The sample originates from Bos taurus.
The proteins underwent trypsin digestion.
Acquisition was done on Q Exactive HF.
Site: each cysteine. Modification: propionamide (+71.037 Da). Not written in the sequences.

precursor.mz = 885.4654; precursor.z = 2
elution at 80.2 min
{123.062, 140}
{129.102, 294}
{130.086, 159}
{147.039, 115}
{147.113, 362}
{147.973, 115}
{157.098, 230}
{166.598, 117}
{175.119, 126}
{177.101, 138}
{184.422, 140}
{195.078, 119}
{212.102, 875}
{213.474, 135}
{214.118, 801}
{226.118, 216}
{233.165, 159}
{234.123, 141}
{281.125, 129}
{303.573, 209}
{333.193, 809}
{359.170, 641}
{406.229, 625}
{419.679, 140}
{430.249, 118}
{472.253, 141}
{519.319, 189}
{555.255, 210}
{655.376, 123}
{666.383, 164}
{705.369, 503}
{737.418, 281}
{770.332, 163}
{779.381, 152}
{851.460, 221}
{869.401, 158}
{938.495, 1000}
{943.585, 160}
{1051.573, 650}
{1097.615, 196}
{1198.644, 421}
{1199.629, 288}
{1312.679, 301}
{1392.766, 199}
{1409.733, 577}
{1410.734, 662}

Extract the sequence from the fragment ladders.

The precursor at m/z 885.4654, charge 2+, has a neutral mass of 1768.916 Da.

Series: y; read from: C-terminus; start: water plus a proton (19.018):
y1 147.113: +128.095 = K
y? 406.229: +259.116 = maybe K + M, or M + Q; order not shown
y? 519.319: +113.090 = L/I
y? 666.383: +147.064 = F
y? 737.418: +71.035 = A
y? 851.460: +114.042 = N
y? 938.495: +87.035 = S
y? 1051.573: +113.078 = L/I
y? 1198.644: +147.071 = F
y? 1312.679: +114.035 = N
y? 1409.733: +97.054 = P
Interval from the last y ion to the full peptide (MH+): 360.19 = a gap that this step does not resolve

b series read N-terminus first; origin at a proton (1.007):
b? 157.098: +156.091 = maybe R, or G + V; order not shown
b? 214.118: +57.020 = G

The complement of y 1409.733 lies 147.08 from b 214.118: F

Result: [156.091]GFPNFLSNAFL[259.116]K, incomplete where a mass is shown. Mass does not tell L from I, so L stands for either.

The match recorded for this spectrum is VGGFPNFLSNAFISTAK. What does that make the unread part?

VG accounts for the 156.091 gap (calc. 156.090).
STA accounts for the 259.116 gap (calc. 259.117).
Calculated mass 1768.915 Da; observed 1768.916 Da.

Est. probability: 0.99
Peak labels: 129.10 is a2; 130.09 is y1-NH3; 147.11 is y1; 157.10 is b2; 212.10 is internal PN; 214.12 is b3; 359.17 is internal FPN; 406.23 is y4; 472.25 is internal PNFL; 519.32 is y5; 555.26 is b6-NH3; 666.38 is y6; 705.37 is y13^2+; 737.42 is y7; 851.46 is y8; 938.50 is y9; 1051.57 is y10; 1198.64 is y11; 1312.68 is y12; 1409.73 is y13; 1410.73 is y13 13C